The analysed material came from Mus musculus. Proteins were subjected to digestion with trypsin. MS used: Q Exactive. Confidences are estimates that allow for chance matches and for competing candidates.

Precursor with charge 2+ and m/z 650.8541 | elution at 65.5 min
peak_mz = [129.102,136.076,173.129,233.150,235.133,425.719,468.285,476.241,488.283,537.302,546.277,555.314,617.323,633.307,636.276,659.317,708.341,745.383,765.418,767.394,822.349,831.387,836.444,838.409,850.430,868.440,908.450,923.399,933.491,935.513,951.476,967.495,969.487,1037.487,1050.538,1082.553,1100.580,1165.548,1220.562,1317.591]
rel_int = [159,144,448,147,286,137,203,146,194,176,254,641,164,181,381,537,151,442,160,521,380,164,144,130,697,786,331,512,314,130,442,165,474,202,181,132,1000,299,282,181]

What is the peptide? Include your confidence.
TVPKEISPDTTL
Probability: 99%

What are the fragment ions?
233.150 → y2+
546.277 → y5+
633.307 → y6+
1100.580 → y10+
555.314 → b5+
537.302 → b5-H2O+
1050.538 → b10-H2O+
173.129 → a2+

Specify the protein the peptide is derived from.
Biglycan (Bgn, P28653), residues 84 to 95.